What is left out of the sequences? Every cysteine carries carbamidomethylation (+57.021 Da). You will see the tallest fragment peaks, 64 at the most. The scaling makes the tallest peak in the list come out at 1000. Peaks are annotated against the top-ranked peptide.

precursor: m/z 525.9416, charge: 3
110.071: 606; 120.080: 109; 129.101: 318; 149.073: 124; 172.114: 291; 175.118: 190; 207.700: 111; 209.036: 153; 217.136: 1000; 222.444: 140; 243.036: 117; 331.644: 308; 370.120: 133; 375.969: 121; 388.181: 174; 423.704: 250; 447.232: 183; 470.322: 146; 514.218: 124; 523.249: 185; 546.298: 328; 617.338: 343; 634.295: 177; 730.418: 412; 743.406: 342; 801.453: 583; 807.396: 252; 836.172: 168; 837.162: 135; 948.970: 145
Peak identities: 175.118 is y1 | 447.232 is y4 | 546.298 is y5 | 617.338 is y6 | 730.418 is y7 | 801.453 is y8 | 331.644 is b6(2+) | 388.181 is b7(2+) | 423.704 is b8(2+) | 110.071 is imm H
Putative peptide: MQHAGHIALAVNSAR 99%
Elemental formula: C66H110N24O19S | Error: -4.4 ppm | Source protein: histidine kinase (NITMOv2_1112, A0A0K2G9B4) | Position in protein: 173-187 | Protein's organism: Nitrospira moscoviensis | Neutral mass: 1574.803 Da | Residues whose order the peaks leave open: M1-H6, N12-A14

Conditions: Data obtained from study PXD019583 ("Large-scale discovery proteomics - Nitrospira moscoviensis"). The sample material stems from Nitrospira moscoviensis. Conditions of this sample: run type: fraction series; strain: M-1; genome: NZ_CP011801.1; material: cells; medium: NOB mineral salts medium with nitrite; setting: membrane bioreactor, steady state; extract: soluble protein fraction, high pH reversed-phase fractionated; fraction: high pH fraction 6. Proteins were subjected to digestion with trypsin. Acquisition instrument: Q Exactive.